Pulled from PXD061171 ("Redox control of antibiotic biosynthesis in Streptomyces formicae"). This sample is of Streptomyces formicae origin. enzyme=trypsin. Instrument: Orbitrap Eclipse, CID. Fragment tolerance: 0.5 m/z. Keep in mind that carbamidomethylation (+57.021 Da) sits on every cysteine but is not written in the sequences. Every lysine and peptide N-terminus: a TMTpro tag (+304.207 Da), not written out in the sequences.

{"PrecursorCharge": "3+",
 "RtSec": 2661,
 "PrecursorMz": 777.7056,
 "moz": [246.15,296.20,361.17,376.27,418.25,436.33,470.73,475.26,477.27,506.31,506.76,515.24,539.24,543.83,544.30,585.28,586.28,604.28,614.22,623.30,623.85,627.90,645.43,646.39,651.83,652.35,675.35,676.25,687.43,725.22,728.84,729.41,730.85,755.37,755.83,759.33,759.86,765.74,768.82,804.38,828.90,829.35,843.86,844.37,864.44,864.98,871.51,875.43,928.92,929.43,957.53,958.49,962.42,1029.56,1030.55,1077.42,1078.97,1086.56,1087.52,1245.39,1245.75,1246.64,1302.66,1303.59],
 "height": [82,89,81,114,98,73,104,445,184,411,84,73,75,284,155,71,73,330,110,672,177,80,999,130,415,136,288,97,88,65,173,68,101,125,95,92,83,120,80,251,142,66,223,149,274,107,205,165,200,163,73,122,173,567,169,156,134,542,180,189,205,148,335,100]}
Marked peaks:
246.15	y2
361.17	y3
418.25	y4
475.26	y5
604.28	y6
675.35	y7
804.38	y8
875.43	y9
962.42	y10
1077.42	y11
539.24	y11++
623.30	y13++
1302.66	y14
651.83	y14++
687.43	y15++
730.85	y16++
843.86	y18++
376.27	b1
477.27	b2
645.43	b4
871.51	b6
436.33	b6++
958.49	b7
1029.56	b8
515.24	b8++
1086.56	b9
627.90	b11++
728.84	b13++
828.90	b15++
864.44	b16++
928.92	b17++
957.53	b18++
1078.97	b21++
586.28	y6-H2O
755.37	b14-H2O++
646.39	b4 M+1
676.25	y7 M+1
1030.55	b8 M+1
1087.52	b9 M+1
1303.59	y14 M+1
Proposed peptide: ATPAPESAGPADSAEAEGGDAR
Reliability: 99%
Other contenders: none
Mods: only the fixed ones
Elemental formula: C89[13C]7H152N26[15N]2O39
Theoretical neutral mass: 2330.0947 Da
Error: +0.1 ppm
Backbone bonds with an ion: 18 of 21
Protein's organism: Streptomyces formicae
Precursor neutral mass: 2330.095 Da
Residues the ladder does not order: P3-A4, P5-E6, P10-A11